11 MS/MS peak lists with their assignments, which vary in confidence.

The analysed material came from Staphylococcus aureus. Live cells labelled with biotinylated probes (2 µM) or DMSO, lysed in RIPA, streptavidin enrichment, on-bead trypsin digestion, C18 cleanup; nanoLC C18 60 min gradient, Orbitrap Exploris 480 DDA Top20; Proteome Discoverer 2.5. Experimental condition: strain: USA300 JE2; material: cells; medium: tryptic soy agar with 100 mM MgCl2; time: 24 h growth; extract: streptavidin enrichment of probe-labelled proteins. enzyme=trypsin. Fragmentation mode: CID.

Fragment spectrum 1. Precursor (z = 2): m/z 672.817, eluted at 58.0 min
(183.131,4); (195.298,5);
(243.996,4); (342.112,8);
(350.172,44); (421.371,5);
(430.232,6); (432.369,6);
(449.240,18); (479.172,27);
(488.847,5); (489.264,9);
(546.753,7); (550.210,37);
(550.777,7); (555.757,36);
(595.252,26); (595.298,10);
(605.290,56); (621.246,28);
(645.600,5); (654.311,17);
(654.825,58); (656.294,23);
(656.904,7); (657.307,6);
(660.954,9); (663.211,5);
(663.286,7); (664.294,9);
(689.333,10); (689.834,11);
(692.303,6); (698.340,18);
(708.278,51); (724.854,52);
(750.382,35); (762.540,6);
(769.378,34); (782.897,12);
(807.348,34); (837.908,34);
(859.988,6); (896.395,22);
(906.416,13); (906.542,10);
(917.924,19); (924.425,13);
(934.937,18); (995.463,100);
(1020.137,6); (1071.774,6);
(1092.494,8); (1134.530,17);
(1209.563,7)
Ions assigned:
  350.172 y3
  449.240 y4
  595.252 b5
  692.303 b6
  750.382 y7
  896.395 b8
  995.463 b9
Top hit: NAFDFPGFVPAY
Probability correct: 85%
Other contenders: none of these (prob. 15%)
Theoretical neutral mass: 1343.6186 Da
Protein match: Urocanate hydratase (hutU, Q931G1)
Position in protein: 330-341

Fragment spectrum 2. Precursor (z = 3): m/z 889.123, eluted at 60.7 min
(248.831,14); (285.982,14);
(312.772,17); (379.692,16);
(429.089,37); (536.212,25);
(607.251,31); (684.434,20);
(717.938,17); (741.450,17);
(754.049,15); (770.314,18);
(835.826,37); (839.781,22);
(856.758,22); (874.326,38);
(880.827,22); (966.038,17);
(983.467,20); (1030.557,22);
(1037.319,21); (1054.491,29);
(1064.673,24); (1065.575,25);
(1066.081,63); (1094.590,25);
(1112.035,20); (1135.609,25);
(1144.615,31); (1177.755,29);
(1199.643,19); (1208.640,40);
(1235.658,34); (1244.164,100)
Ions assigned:
  536.212 y5
  607.251 y6
  684.434 b7
  741.450 b8
  770.314 y7
  1064.673 b11
  1177.755 b12
Top hit: TILVIGSGPIIIGQAAEFDYAGTQAC(+57.02)
Probability correct: 90%
Theoretical neutral mass: 2664.3469 Da
Protein match: Carbamoyl phosphate synthase large chain (carB, P63739)
Position in protein: 9-34

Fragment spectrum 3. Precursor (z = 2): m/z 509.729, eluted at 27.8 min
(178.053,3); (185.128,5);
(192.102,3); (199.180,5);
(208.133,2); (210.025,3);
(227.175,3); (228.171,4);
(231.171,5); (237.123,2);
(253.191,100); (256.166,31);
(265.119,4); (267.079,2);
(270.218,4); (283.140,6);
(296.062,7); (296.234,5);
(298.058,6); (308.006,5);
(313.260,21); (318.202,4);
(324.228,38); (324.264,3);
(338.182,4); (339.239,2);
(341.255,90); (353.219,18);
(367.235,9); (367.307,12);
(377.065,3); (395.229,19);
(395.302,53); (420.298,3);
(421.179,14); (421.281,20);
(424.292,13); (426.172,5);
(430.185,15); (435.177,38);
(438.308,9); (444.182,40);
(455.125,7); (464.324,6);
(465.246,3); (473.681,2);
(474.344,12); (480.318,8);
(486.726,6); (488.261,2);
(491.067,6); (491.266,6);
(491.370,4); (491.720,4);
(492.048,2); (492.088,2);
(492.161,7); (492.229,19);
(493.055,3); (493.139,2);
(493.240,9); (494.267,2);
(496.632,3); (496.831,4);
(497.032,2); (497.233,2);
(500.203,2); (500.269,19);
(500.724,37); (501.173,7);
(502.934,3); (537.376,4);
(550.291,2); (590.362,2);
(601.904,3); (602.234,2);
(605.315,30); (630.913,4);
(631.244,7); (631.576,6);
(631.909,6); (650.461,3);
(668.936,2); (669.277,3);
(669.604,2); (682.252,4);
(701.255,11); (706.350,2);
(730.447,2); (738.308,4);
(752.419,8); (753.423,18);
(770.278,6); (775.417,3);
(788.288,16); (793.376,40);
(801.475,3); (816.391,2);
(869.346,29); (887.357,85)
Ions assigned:
  231.171 y2
  318.202 y3
  435.177 b8-H2O^2
  444.182 b8^2
  500.724 precursor-H2O^2
  550.291 y5
  701.255 b6
  770.278 b7-H2O
  788.288 b7
  816.391 y7
  869.346 b8-H2O
  887.357 b8
Top hit: DSEHTMSVL
Probability correct: 95%
Theoretical neutral mass: 1017.4437 Da
Protein match: Formate acetyltransferase (pflB, Q99WZ7)
Position in protein: 591-599

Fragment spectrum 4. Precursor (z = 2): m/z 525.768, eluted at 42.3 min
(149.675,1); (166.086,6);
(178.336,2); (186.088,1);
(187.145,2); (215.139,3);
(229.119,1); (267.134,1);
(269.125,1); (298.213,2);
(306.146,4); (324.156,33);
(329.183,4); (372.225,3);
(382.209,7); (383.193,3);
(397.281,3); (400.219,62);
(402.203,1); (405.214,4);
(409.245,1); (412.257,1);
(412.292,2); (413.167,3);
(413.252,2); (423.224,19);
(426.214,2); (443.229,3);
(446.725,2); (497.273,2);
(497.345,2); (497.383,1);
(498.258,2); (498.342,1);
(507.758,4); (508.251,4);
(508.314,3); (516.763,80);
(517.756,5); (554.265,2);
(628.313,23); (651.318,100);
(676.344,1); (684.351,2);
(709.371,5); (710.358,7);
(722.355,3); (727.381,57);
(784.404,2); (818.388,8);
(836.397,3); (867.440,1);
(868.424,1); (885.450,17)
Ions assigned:
  166.086 y1
  186.088 int. NA
  187.145 a2
  215.139 b2
  267.134 y2
  306.146 y3-H2O
  324.156 y3
  329.183 b3
  372.225 a4
  382.209 b4-H2O
  383.193 b4-NH3
  400.219 b4
  405.214 y4-H2O
  423.224 y4
  497.273 b5
  516.763 precursor-H2O^2
  554.265 y5
  628.313 b6
  651.318 y6
  709.371 b7-H2O
  710.358 b7-NH3
  722.355 y7
  727.381 b7
  784.404 b8
  818.388 y8-H2O
  836.397 y8
  867.440 b9-H2O
  868.424 b9-NH3
  885.450 b9
Top hit: TINAPMVGTF
Probability correct: 99%
Theoretical neutral mass: 1049.5216 Da

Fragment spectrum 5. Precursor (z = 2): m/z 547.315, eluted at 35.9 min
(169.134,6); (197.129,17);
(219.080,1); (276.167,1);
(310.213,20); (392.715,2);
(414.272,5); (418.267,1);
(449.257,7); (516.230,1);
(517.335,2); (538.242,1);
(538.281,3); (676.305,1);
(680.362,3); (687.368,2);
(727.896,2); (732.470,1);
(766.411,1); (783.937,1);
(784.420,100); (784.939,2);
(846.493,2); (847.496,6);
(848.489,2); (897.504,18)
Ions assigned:
  169.134 a2
  197.129 b2
  310.213 b3
  392.715 y8^2
  414.272 y4
  449.257 y9^2
  680.362 b7
  687.368 y7
  766.411 y8-H2O
  784.420 y8
  897.504 y9
Top hit: PVIPGTDGPIK
Probability correct: 85%
Other contenders: none of these (prob. 15%)
Theoretical neutral mass: 1092.6179 Da
Protein match: Pyruvate carboxylase (pycA, A0A0H3JRU9)
Position in protein: 132-142

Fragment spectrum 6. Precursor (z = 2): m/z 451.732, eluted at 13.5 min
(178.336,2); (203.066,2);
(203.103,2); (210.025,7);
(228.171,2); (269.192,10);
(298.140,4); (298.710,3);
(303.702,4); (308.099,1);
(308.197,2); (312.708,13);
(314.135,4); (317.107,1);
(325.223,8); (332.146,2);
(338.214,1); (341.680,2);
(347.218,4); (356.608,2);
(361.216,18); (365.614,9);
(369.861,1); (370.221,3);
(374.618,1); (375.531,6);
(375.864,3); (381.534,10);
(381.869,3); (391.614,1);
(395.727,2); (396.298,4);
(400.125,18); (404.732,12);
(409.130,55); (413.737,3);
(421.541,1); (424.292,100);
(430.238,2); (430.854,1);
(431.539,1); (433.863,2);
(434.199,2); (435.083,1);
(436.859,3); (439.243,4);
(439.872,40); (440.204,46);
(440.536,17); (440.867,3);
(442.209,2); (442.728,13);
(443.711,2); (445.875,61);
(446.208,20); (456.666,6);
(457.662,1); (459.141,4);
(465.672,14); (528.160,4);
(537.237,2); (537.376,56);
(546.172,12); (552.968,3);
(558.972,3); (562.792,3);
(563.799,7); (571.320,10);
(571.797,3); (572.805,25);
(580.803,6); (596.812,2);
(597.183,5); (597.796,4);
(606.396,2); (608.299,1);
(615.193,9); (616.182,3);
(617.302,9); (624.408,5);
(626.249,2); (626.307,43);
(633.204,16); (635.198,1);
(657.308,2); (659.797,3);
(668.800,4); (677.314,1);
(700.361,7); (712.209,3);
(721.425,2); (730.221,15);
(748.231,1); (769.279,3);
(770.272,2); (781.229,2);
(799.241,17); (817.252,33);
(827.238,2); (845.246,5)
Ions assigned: no ion series assigned
Top hit: no confident match

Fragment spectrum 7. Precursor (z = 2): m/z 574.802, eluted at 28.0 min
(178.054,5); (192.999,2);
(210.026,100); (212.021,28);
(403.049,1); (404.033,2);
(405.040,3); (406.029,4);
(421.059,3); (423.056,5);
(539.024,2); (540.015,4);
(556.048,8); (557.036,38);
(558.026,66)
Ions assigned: no ion series assigned
Top hit: AILDC(+57.02)ITQSK
Probability correct: 40%
Other contenders: none of these (prob. 60%)

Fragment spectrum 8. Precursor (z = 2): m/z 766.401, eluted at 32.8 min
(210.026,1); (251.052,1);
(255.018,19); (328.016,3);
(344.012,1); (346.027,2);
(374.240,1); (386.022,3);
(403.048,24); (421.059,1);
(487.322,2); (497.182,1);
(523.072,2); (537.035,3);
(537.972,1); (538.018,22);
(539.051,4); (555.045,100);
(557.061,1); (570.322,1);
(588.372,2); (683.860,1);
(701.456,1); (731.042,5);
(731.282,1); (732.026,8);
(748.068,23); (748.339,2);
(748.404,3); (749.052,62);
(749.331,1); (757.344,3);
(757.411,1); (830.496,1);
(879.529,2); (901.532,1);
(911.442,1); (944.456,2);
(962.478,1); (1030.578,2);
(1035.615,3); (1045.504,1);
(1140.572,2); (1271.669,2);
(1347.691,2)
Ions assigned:
  497.182 y4
  570.322 b6
  683.860 b14^2
  749.331 y7-NH3
  879.529 b9
  962.478 y9
  1035.615 b11
Top hit: LAAEGKPVLGVC(+57.02)NGF
Probability correct: 90%
Theoretical neutral mass: 1530.7864 Da

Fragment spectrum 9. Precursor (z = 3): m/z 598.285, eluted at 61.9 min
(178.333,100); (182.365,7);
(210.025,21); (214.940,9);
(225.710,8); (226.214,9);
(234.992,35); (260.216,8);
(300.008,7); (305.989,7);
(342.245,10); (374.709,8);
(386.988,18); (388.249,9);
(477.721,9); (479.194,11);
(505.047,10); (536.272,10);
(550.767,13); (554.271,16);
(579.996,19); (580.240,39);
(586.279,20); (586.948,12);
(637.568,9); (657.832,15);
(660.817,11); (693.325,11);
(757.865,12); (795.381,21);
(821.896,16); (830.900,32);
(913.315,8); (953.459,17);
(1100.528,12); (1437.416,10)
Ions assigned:
  479.194 y5
  536.272 b5-H2O
  580.240 y6
  693.325 y7
  953.459 b9
  1100.528 b10
Top hit: EPEVVDVANFLTSMGAN
Probability correct: 90%
Theoretical neutral mass: 1791.8349 Da
Protein match: UDP-N-acetylglucosamine 1-carboxyvinyltransferase 2 (murA2, P65456)
Position in protein: 191-207

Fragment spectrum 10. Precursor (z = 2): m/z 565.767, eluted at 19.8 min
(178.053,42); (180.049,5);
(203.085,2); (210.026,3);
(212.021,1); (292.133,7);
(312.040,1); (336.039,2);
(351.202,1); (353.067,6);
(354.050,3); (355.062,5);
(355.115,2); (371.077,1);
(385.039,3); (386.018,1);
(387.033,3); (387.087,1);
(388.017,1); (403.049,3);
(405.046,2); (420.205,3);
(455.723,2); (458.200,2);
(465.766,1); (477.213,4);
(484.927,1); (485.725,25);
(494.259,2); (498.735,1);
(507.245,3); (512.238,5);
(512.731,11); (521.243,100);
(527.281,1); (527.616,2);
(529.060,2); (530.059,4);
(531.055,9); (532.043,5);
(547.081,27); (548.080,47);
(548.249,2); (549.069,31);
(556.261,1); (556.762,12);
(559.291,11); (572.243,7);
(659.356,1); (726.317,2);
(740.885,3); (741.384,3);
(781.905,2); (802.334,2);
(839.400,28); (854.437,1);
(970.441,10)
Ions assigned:
  203.085 int. MA
  292.133 y3
  420.205 b8^2
  458.200 b4
  477.213 b9-NH3^2
  485.725 b9^2
  512.238 b10-H2O^2
  512.731 b10-NH3^2
  521.243 b10^2
  556.762 precursor-H2O^2
  559.291 y6
  572.243 b5
  726.317 b7
  839.400 b8
  970.441 b9
Top hit: GREDNPGIMAA
Probability correct: 99%
Theoretical neutral mass: 1129.5186 Da
Protein match: Probable malate:quinone oxidoreductase 2 (mqo2, P65424)
Position in protein: 163-173

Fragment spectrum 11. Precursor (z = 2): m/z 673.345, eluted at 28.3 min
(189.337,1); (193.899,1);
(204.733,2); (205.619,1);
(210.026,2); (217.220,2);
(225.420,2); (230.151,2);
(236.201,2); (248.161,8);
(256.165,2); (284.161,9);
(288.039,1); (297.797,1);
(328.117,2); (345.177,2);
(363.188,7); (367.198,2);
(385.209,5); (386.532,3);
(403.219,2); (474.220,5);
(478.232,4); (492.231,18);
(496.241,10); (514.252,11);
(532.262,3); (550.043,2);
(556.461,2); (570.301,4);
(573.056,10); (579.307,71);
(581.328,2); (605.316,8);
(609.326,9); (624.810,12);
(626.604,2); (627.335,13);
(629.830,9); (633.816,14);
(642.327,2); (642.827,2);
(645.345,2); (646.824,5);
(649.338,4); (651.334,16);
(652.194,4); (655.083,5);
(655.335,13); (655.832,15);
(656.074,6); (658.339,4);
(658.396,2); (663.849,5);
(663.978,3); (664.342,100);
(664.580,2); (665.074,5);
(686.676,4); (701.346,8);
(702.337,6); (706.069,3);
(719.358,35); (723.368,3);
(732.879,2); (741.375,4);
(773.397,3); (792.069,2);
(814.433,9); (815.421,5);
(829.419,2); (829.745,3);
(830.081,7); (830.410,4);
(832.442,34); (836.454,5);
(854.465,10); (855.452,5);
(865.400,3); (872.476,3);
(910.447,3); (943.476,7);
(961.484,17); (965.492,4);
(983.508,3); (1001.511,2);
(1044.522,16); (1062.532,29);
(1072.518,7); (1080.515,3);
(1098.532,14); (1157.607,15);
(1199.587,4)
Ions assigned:
  230.151 y2-H2O
  248.161 y2
  284.161 b3-H2O
  345.177 y3-H2O
  363.188 y3
  367.198 b4-H2O
  385.209 b4
  474.220 y4-H2O
  492.231 y4
  496.241 b5-H2O
  514.252 b5
  570.301 y10-H2O^2
  579.307 y10^2
  605.316 y5
  609.326 b6-H2O
  627.335 b6
  629.830 y11^2
  664.342 precursor-H2O^2
  701.346 y6-H2O
  702.337 y6-NH3
  719.358 y6
  723.368 b7-H2O
  741.375 b7
  814.433 y7-H2O
  815.421 y7-NH3
  832.442 y7
  836.454 b8-H2O
  854.465 b8
  943.476 y8-H2O
  961.484 y8
  965.492 b9-H2O
  983.508 b9
  1044.522 y9
  1080.515 b10-H2O
  1098.532 b10
  1157.607 y10
  1199.587 b11
Top hit: STLT(-18.01)EINIEDTK
Probability correct: 75%
Other contenders: none of these (prob. 25%)